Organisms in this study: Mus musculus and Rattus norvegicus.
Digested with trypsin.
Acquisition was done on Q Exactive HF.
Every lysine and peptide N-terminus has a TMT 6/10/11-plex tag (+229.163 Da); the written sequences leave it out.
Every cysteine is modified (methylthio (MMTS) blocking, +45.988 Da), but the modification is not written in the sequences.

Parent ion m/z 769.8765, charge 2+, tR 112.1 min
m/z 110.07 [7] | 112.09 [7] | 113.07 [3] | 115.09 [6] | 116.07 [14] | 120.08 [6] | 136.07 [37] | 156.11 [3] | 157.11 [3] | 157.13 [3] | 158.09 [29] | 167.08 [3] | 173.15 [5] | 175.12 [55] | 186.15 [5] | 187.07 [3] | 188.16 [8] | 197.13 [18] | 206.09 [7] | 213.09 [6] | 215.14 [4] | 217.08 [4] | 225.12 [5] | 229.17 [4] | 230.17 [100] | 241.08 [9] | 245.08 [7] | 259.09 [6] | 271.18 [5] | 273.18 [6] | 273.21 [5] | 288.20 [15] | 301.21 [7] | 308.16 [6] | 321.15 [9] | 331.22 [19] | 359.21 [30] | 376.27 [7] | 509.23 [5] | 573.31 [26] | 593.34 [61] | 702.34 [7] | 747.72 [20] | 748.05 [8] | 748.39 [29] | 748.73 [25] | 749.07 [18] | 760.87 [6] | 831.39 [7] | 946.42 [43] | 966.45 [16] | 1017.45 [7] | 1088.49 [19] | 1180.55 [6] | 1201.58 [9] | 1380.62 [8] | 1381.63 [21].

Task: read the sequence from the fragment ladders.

The precursor at m/z 769.8765, charge 2+, has a neutral mass of 1537.738 Da.

Series: y; read from: C-terminus; start: water plus a proton (19.018):
y1 175.12: +156.10 = R
y 593.34: +418.22 = a gap, not read here
y 966.45: +373.11 = a gap, not read here
y 1180.55: +214.10 = tentatively D + V, order unknown
The whole peptide (MH+) lies 358.20 above the last y ion, matching E with the terminal +229.16

Start at 1.007 (a proton) and follow the b series from the N-terminus:
b1 359.21: +358.20 = E with the terminal +229.16
b3 573.31: +214.10 = tentatively D + V, order unknown
b4 702.34: +129.03 = E
b5 831.39: +129.05 = E
b6 946.42: +115.03 = D
b7 1017.45: +71.03 = A
b8 1088.49: +71.04 = A
b9 1201.58: +113.09 = L/I
Last b -> MH+ - H2O (whole peptide): 319.16 = tentatively R + Y, order unknown

Between the cleavages of b 1201.58 and y 175.12, by the precursor mass: 163.05 = Y

Putting the steps together: E[gap 214.10]EEDAALYR. This is not a full sequence. Any L could be I.

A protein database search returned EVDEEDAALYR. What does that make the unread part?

VD accounts for the 214.10 gap (calc. 214.095).
Peptide mass: 1537.746 Da (calculated).

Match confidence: very high, 99%
Fragment ions:
Imm-R-NH3	112.09
Imm-Y	136.07
y1-H2O	157.11
y1-NH3	158.09
y1	175.12
int DA	187.07
int DE-CO	217.08
whole tag	230.17
int EE-H2O	241.08
int DE	245.08
int EE	259.09
y2-NH3	321.15
a1	331.22
b1	359.21
b3	573.31
y5	593.34
b4	702.34
prec-H2O 2+	760.87
b5	831.39
b6	946.42
y8	966.45
b7	1017.45
b8	1088.49
y10	1180.55
b9	1201.58